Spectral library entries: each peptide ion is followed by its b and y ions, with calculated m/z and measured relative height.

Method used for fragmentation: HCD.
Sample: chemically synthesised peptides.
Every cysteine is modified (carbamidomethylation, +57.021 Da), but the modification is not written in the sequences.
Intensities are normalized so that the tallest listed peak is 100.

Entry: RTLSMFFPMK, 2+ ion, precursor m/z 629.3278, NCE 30
<pre>
147.113 [38] (y1),
278.153 [8] (y2),
375.206 [60] (y3),
442.228 [8] (b7^2+),
490.755 [4] (b8^2+),
522.274 [10] (y4),
556.275 [2] (b9^2+),
589.313 [11] (b5),
669.343 [4] (y5),
736.381 [33] (b6),
883.449 [100] (b7),
1111.543 [24] (b9)
</pre>

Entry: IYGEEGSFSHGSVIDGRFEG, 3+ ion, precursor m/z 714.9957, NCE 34
<pre>
277.155 [34] (b2),
334.176 [10] (b3),
565.273 [100] (y5),
587.286 [26] (y11^2+),
630.802 [11] (y12^2+),
680.300 [31] (y6),
776.363 [27] (y15^2+),
793.384 [27] (y7),
840.884 [21] (y16^2+),
892.452 [22] (y8),
896.418 [16] (b17^2+),
933.916 [82] (y18^2+),
979.484 [22] (y9),
1015.448 [38] (y19^2+),
1036.506 [90] (y10),
1173.565 [32] (y11),
1260.597 [25] (y12)
</pre>

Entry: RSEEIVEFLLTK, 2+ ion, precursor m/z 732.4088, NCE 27
<pre>
147.113 [42] (y1),
244.140 [2] (b2),
248.160 [100] (y2),
357.693 [3] (b6^2+),
361.245 [47] (y3),
373.183 [9] (b3),
422.214 [14] (b7^2+),
474.329 [15] (y4),
495.748 [49] (b8^2+),
502.226 [10] (b4),
552.290 [45] (b9^2+),
608.832 [11] (b10^2+),
615.310 [8] (b5),
621.397 [24] (y5),
659.356 [31] (b11^2+),
714.378 [24] (b6),
750.440 [11] (y6),
843.421 [63] (b7),
849.508 [4] (y7),
962.592 [4] (y8),
990.489 [60] (b8),
1091.635 [4] (y9),
1103.573 [81] (b9),
1216.657 [78] (b10),
1307.709 [4] (y11),
1317.705 [30] (b11)
</pre>

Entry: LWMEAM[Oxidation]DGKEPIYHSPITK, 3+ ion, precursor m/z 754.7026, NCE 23
<pre>
147.113 [5] (y1),
248.160 [5] (y2),
300.171 [40] (b2),
341.698 [4] (y6^2+),
528.298 [19] (y9^2+),
545.329 [6] (y5),
682.388 [10] (y6),
685.377 [12] (y12^2+),
709.328 [8] (b12^2+),
816.409 [7] (y14^2+),
845.452 [5] (y7),
851.927 [6] (y15^2+),
859.389 [7] (b14^2+),
902.905 [6] (b15^2+),
916.448 [19] (y16^2+),
981.969 [100] (y17^2+),
1055.588 [7] (y9),
1075.008 [6] (y18^2+)
</pre>

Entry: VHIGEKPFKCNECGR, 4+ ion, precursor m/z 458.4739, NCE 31
<pre>
175.119 [7] (y1),
196.589 [2] (y3^2+),
232.140 [20] (y2),
237.135 [87] (b2),
332.692 [1] (b6^2+),
350.219 [21] (b3),
381.219 [2] (b7^2+),
389.839 [45] (y9^3+),
392.171 [52] (y3),
398.147 [3] (y6^2+),
407.240 [6] (b4),
432.538 [5] (y10^3+),
462.195 [24] (y7^2+),
475.552 [1] (y11^3+),
480.575 [1] (b12^3+),
494.559 [20] (y12^3+),
518.801 [1] (b9^2+),
521.214 [20] (y4),
532.254 [42] (y13^3+),
535.729 [30] (y8^2+),
536.283 [8] (b5),
577.940 [28] (y14^3+),
584.255 [100] (y9^2+),
598.816 [5] (b10^2+),
635.257 [13] (y5),
648.303 [11] (y10^2+),
655.837 [1] (b11^2+),
664.378 [3] (b6),
712.824 [3] (y11^2+),
741.335 [30] (y12^2+),
795.287 [25] (y6),
797.877 [5] (y13^2+),
923.382 [9] (y7),
1070.451 [4] (y8),
1167.503 [6] (y9)
</pre>

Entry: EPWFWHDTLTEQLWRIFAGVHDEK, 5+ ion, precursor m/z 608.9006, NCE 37
<pre>
147.113 [56] (y1),
264.624 [22] (y4^2+),
276.155 [82] (y2),
391.182 [88] (y3),
528.241 [100] (y4),
586.315 [31] (y10^2+),
679.354 [98] (y11^2+),
684.331 [43] (y6),
735.896 [96] (y12^2+),
755.368 [40] (y7),
799.926 [80] (y13^2+),
864.447 [50] (y14^2+),
914.971 [47] (y15^2+)
</pre>

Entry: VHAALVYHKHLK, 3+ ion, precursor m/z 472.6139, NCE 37
<pre>
147.113 [37] (y1),
237.135 [100] (b2),
260.197 [27] (y2),
308.172 [25] (b3),
331.708 [16] (y5^2+),
379.209 [17] (b4),
397.256 [58] (y3),
413.240 [17] (y6^2+),
462.774 [14] (y7^2+),
492.293 [51] (b5),
519.316 [7] (y8^2+),
525.351 [32] (y4),
554.835 [7] (y9^2+),
590.353 [11] (y10^2+),
591.361 [14] (b6),
662.410 [30] (y5),
754.425 [2] (b7),
825.473 [39] (y6),
924.541 [18] (y7),
1037.625 [8] (y8),
1179.700 [2] (y10)
</pre>

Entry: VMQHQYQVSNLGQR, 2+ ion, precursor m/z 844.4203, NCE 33
<pre>
175.119 [17] (y1),
231.116 [9] (b2),
303.178 [4] (y2),
359.175 [11] (b3),
360.199 [16] (y3),
473.283 [9] (y4),
496.234 [21] (b4),
587.326 [10] (y5),
608.282 [1] (b10^2+),
624.292 [29] (b5),
665.337 [54] (y11^2+),
674.358 [45] (y6),
729.366 [8] (y12^2+),
773.426 [36] (y7),
787.356 [12] (b6),
794.886 [13] (y13^2+),
901.485 [49] (y8),
915.414 [12] (b7),
1014.483 [8] (b8),
1064.548 [100] (y9),
1101.515 [2] (b9),
1192.607 [75] (y10),
1215.557 [2] (b10),
1328.642 [3] (b11),
1329.666 [35] (y11),
1457.724 [5] (y12)
</pre>

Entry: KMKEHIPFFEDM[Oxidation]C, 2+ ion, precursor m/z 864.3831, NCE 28
<pre>
179.048 [16] (y1),
260.143 [4] (b2),
326.084 [25] (y2),
388.238 [5] (b3),
441.111 [15] (y3),
506.276 [1] (b8^2+),
517.280 [4] (b4),
570.153 [4] (y4),
579.810 [2] (b9^2+),
644.331 [4] (b10^2+),
654.339 [11] (b5),
701.845 [13] (b11^2+),
717.222 [10] (y5),
734.815 [2] (y11^2+),
767.423 [100] (b6),
775.363 [14] (b12^2+),
800.336 [4] (y12^2+),
961.343 [66] (y7),
1011.544 [8] (b8),
1074.427 [5] (y8),
1158.613 [12] (b9),
1211.486 [2] (y9),
1287.655 [10] (b10),
1340.529 [1] (y10),
1402.682 [11] (b11),
1468.624 [2] (y11),
1599.664 [2] (y12)
</pre>

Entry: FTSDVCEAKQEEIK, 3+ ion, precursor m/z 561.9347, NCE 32
<pre>
147.113 [25] (y1),
249.123 [33] (b2),
260.197 [29] (y2),
387.721 [1] (y6^2+),
389.239 [4] (y3),
423.240 [3] (y7^2+),
451.182 [2] (b4),
518.282 [5] (y4),
550.251 [4] (b5),
567.777 [24] (y9^2+),
617.311 [29] (y10^2+),
646.341 [9] (y5),
674.824 [14] (y11^2+),
718.340 [100] (y12^2+),
768.864 [47] (y13^2+),
774.436 [5] (y6),
845.473 [10] (y7),
974.515 [8] (y8),
1134.546 [12] (y9),
1233.614 [2] (y10)
</pre>

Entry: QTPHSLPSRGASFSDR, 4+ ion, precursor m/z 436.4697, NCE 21
<pre>
175.119 [5] (y1),
189.093 [1] (y3^2+),
230.114 [2] (b2),
232.616 [1] (b4^2+),
262.627 [2] (y4^2+),
276.132 [2] (b5^2+),
290.146 [3] (y2),
332.674 [2] (b6^2+),
360.512 [14] (y10^3+),
377.178 [18] (y3),
398.207 [1] (y11^3+),
424.717 [1] (b8^2+),
464.225 [1] (b4),
472.904 [5] (y13^3+),
491.739 [4] (y9^2+),
505.255 [22] (y14^3+),
524.246 [2] (y4),
538.938 [4] (y15^3+),
540.265 [100] (y10^2+),
551.257 [2] (b5),
596.807 [5] (y11^2+),
640.323 [13] (y12^2+),
708.853 [1] (y13^2+)
</pre>

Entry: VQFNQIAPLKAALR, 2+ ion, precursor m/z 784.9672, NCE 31
<pre>
175.119 [10] (y1),
228.134 [58] (b2),
288.203 [2] (y2),
359.240 [5] (y3),
375.203 [10] (b3),
430.277 [13] (y4),
489.246 [8] (b4),
540.848 [1] (y10^2+),
558.372 [4] (y5),
597.870 [10] (y11^2+),
617.304 [13] (b5),
671.404 [45] (y12^2+),
730.388 [7] (b6),
735.433 [11] (y13^2+),
768.509 [77] (y7),
801.425 [5] (b7),
839.546 [100] (y8),
952.630 [49] (y9),
1080.689 [20] (y10),
1194.732 [25] (y11),
1341.800 [28] (y12)
</pre>